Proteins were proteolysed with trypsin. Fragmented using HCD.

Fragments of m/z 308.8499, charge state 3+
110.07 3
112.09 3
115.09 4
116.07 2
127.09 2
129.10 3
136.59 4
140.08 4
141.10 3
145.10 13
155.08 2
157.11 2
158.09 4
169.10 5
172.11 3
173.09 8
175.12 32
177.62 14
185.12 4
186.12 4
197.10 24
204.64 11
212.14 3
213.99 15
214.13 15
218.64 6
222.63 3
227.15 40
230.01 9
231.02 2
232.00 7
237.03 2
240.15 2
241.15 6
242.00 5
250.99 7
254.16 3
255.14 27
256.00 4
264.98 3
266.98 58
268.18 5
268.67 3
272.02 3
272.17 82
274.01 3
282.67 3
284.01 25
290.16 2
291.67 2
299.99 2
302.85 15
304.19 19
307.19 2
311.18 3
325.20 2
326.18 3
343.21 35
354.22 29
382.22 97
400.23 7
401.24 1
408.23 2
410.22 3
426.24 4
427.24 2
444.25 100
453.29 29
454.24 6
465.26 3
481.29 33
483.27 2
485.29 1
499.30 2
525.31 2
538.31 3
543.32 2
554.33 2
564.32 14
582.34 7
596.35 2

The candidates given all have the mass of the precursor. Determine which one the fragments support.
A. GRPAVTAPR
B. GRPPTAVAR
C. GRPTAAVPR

Best fit: A
Matched b and y ions by option: 15 for A, 5 for B and 7 for C.

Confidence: 99%
Fragment annotation: y1 (175.12); y2 (272.17); y2++ (136.59); y3 (343.21); y3++ (172.11); y4 (444.25); y4++ (222.63); y5 (543.32); b2 (214.13); b3 (311.18); b4 (382.22); b5 (481.29); b5++ (241.15); b6 (582.34); b6++ (291.67); y1-H2O (157.11); y1-NH3 (158.09); y2-H2O (254.16); y2-NH3 (255.14); y3-H2O (325.20); y3-NH3 (326.18); y4-H2O (426.24); y5-H2O (525.31); y6-H2O (596.35); b2-NH3 (197.10); b6-H2O (564.32); b6-H2O++ (282.67); a4 (354.22); a5 (453.29); precursor-H2O+++ (302.85); PA-CO internal (141.10); TA-CO internal (145.10); TA-H2O internal (155.08); PA internal (169.10); TA internal (173.09); Imm-R-NH3 (112.09)